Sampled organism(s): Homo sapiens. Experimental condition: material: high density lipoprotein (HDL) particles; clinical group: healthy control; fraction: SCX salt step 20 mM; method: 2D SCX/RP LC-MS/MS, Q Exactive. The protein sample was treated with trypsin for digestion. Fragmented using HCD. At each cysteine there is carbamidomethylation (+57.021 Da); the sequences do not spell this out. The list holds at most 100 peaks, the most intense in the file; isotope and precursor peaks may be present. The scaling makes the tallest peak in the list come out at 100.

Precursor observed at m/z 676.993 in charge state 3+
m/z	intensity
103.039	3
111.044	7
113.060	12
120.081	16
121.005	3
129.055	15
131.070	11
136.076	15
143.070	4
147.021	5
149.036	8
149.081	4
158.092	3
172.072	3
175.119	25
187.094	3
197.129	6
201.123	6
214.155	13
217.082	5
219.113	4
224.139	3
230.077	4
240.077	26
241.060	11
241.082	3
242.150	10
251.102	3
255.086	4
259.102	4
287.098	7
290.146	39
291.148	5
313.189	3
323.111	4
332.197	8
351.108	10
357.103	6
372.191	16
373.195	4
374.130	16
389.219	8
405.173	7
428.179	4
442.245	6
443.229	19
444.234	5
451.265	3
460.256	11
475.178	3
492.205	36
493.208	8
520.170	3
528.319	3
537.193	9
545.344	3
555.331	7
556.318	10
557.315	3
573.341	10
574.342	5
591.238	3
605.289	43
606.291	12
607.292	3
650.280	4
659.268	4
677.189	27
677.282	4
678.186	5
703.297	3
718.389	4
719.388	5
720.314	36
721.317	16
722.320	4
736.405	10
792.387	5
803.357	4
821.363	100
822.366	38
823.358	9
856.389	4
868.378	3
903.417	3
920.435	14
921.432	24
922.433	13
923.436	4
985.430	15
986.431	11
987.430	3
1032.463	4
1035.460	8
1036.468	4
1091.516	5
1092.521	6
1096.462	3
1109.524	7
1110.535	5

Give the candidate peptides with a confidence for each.
QLFALYSGNDVTDISDDR (probable)

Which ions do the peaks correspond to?
| m/z | ion |
|---|---|
| 821.36 | y7 |
| 605.29 | y5 |
| 290.15 | y2 |
| 822.37 | y7 13C |
| 492.21 | y4 |
| 720.31 | y6 |
| 175.12 | y1 |
| 443.23 | b4-NH3 |
| 374.13 | int. SGND |
| 721.32 | y6 13C |
| 372.19 | b3-NH3 |
| 120.08 | imm(F) |
| 136.08 | imm(Y) |
| 920.44 | y8 |
| 214.16 | a2 |
| 606.29 | y5 13C |
| 460.26 | b4 |
| 573.34 | b5 |
| 242.15 | b2 |
| 736.41 | b6 |
| 556.32 | b5-NH3 |
| 389.22 | b3 |
| 1035.46 | y9 |
| 493.21 | y4 13C |
| 332.20 | int. LFA |
| 1109.52 | b10 |
| 287.10 | int. GND |
| 555.33 | b5-H2O |
| 405.17 | y3 |
| 201.12 | int. VT |
| 442.25 | b4-H2O |
| 1092.52 | b10-H2O 13C |
| 1091.52 | b10-H2O |
| 291.15 | y2 13C |
| 217.08 | int. TD |
| 574.34 | b5 13C |
| 444.23 | b4-NH3 13C |
| 1110.54 | b10 13C |
| 230.08 | int. ND |
| 803.36 | y7-H2O |
| 373.20 | b3-NH3 13C |
| 722.32 | y6 13C2 |
| 259.10 | int. SGN |
| 718.39 | b6-H2O |
| 219.11 | int. FA |
| 1036.47 | y9 13C |
| 158.09 | y1-NH3 |
| 545.34 | a5 |
| 475.18 | y4-NH3 |
| 172.07 | int. GN |
| 251.10 | int. YS |
| 703.30 | y6-NH3 |
| 607.29 | y5 13C2 |
| 224.14 | b2-H2O |

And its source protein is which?
Haptoglobin-related protein (HPR, P00739), residues 16 to 33.

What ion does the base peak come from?
At m/z 821.363 the ion is y7, which denotes the last 7 residues (TDISDDR), charge 1+.

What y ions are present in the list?
y1, y2, y3, y4, y5, y6, y7, y8 and y9.